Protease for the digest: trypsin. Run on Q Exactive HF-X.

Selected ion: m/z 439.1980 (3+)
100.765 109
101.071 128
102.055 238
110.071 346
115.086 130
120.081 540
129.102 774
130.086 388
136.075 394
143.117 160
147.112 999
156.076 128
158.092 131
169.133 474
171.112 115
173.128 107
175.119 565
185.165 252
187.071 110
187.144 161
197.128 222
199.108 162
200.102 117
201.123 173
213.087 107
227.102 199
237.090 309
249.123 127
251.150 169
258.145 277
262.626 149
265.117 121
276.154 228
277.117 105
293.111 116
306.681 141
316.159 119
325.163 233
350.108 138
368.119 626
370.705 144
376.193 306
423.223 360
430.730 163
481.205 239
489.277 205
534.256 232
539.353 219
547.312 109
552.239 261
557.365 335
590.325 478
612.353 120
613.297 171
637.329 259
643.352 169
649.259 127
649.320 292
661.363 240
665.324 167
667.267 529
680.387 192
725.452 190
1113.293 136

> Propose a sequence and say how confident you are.
DDHLADPEFEK
Match confidence: 0.99

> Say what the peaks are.
147.112	y1
276.154	y2
423.223	y3
649.320	y5
325.163	y5^2
368.119	b3
481.205	b4
552.239	b5
667.267	b6
129.102	y1-H2O
130.086	y1-NH3
258.145	y2-H2O
534.256	y4-H2O
316.159	y5-H2O^2
350.108	b3-H2O
649.259	b6-H2O
102.055	imm. E
110.071	imm. H
120.081	imm. F

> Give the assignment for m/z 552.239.
m/z 552.239 represents b5, namely the first 5 residues (DDHLA), charge 1+.

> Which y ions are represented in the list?
y1, y2, y3 and y5.